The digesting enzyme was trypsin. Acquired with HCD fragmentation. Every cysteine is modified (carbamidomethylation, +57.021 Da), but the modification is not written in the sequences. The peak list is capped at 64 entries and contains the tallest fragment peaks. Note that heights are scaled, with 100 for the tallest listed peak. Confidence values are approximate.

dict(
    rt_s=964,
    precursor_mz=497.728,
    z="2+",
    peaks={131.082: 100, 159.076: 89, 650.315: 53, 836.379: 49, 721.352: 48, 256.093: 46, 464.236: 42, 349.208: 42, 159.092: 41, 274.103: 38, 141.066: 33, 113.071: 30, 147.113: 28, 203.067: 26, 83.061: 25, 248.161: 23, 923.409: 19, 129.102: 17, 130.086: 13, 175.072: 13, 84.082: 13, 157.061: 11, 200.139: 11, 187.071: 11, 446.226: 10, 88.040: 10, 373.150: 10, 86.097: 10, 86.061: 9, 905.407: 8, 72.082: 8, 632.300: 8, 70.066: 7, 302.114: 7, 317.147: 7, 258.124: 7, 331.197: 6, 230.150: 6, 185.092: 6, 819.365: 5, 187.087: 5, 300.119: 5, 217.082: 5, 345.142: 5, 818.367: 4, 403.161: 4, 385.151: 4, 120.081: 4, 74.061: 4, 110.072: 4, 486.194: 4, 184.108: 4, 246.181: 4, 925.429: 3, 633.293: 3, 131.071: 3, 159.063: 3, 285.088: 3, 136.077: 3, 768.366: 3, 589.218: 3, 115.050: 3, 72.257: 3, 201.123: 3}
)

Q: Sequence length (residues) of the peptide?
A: 9 amino acid residues.

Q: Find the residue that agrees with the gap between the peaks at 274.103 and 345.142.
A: Here the gap is 71.039, a match for alanine (A) with its residue mass of 71.037.

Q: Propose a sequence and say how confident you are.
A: ASDAWDTTK, 0.99

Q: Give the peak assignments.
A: imm(T) (74.06), imm(K-17) (84.08), imm(D) (88.04), y1-18 (129.10), y1-17 (130.09), a2 (131.08), b2-18 (141.07), y1 (147.11), b2 (159.08), imm(W) (159.09), internal SD-28 (175.07), internal DA (187.07), internal SD (203.07), internal DT (217.08), y2-18 (230.15), y2 (248.16), b3-18 (256.09), internal AW (258.12), b3 (274.10), internal WD (302.11), y5-17(2+) (317.15), y3-18 (331.20), b4 (345.14), y3 (349.21), internal DAW (373.15), internal WDT-18 (385.15), internal WDT (403.16), y4-18 (446.23), y4 (464.24), y5-18 (632.30), y5-17 (633.29), y5 (650.32), y6 (721.35), y7-18 (818.37), y7 (836.38), y8-18 (905.41), y8 (923.41)

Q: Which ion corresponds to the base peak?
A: At m/z 131.082 the ion is a2, which denotes the first 2 residues (AS), charge 1+, minus CO.

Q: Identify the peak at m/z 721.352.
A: The ion observed at m/z 721.352 is y6. It represents the last 6 residues (AWDTTK), charge 1+.

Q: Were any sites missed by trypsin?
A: Zero missed sites.